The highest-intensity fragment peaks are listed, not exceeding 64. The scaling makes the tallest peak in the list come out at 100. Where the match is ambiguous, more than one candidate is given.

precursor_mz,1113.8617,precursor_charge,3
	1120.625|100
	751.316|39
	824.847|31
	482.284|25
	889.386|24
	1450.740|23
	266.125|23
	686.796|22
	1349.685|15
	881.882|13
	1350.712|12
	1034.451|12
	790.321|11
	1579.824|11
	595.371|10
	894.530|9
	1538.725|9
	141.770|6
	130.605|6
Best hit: HQ[Deamidated]C[Carbamidomethyl]SYLVGSHMAEFLQTGGDPEWLLGLHR (speculative)
Fragment matches:
482.284	y(4)
595.371	y(5)
894.530	y(7)
1120.625	y(9)
1349.685	y(12)
1450.740	y(13)
790.321	b(6)
889.386	b(7)
686.796	b(12)^2+
751.316	b(13)^2+
824.847	b(14)^2+

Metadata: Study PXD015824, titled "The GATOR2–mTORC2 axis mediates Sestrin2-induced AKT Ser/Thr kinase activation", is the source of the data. Species of origin: Homo sapiens. Sample details: strain: HepG2; material: cell lysate; extract: anti-Flag pull-down; time: 24 h after adenovirus. Proteins were digested with trypsin. Mass spectrometer Orbitrap Fusion, fragmentation HCD.